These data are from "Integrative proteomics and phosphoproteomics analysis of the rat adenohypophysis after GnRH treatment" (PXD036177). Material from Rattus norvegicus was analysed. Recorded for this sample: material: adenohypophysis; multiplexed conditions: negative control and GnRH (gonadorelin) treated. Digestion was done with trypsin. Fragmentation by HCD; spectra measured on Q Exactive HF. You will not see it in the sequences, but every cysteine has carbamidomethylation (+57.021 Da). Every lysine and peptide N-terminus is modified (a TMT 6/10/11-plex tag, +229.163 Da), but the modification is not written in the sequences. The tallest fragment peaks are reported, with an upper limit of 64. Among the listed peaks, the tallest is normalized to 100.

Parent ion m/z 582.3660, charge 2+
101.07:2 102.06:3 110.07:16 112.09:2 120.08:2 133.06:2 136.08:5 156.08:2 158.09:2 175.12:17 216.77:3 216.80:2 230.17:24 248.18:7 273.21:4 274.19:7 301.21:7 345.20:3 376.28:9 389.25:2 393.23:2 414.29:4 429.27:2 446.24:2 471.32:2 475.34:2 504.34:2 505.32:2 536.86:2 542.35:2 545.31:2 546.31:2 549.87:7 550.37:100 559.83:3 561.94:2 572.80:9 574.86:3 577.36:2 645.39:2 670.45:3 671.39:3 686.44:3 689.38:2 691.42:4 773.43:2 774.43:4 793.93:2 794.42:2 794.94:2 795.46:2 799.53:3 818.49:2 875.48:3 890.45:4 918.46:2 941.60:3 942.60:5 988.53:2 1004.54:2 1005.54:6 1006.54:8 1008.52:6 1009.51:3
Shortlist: {"ALGAM[Oxidation]VK": 0.90}
Chemical formula: C46[13C]8H96N10[15N]2O13S
Monoisotopic mass: 1162.7150 Da
Intensity explained: 46%
Cleavages seen: 6 of 6
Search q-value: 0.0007
Residues the ladder does not order: none
Fragment ions: 230.17: cleaved tag, 273.21: a1, 301.21: b1, 376.28: y1, 414.29: b2, 471.32: b3, 475.34: y2, 542.35: b4, 550.37: parent-CH4SO++, 686.44: y5-CH4SO, 689.38: b5, 799.53: y6-CH4SO